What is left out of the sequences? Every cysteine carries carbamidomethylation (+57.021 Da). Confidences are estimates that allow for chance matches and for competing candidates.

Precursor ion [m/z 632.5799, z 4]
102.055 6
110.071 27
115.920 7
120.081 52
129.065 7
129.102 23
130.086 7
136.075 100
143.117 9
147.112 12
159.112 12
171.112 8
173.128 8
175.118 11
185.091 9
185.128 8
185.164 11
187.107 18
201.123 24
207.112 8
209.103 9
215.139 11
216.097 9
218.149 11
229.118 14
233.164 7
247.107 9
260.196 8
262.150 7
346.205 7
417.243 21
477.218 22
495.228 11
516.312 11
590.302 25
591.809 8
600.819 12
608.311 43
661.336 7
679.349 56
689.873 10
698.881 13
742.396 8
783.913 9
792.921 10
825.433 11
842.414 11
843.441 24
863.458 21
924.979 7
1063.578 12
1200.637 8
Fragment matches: 147.112: y1 +K, 218.149: y2 +A, 346.205: y3 +Q, 417.243: y4 +A, 516.312: y5 +V, 863.458: y8 +EAF, 1063.578: y10 +TV, 1200.637: y11 +H, 600.819: y11++, 698.881: y13++ +PV, 742.396: y14++ +S, 792.921: y15++ +T, 843.441: y16++ +T, 924.979: y17++ +Y, 209.103: b2 +HA, 495.228: b5 +QGT, 608.311: b6 +I, 679.349: b7 +A, 842.414: b8 +Y, 129.102: y1-H2O, 130.086: y1-NH3, 201.123: y2-NH3, 591.809: y11-H2O++, 689.873: y13-H2O++, 783.913: y15-H2O++, 477.218: b5-H2O, 590.302: b6-H2O, 661.336: b7-H2O, 143.117: internal VA-CO, 171.112: internal VA, 185.091: internal SP, 185.128: internal IA, 215.139: internal TI, 229.118: internal VE, 102.055: imm E, 110.071: imm H, 120.081: imm F, 136.075: imm Y
Likeliest peptide: HAQGTIAYTTSPVHTVEAFVAQAK
Confidence: near certain, 99%
PTMs: none
Precursor error: +1.5 ppm
Bond coverage: 16 of 23
Measured neutral mass: 2526.290 Da
Order not shown by the fragments: H1-A2, Q3-T5, P12-V13, T15-V16, E17-F19

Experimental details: Digestion protease: trypsin. These spectra were measured on Q Exactive HF.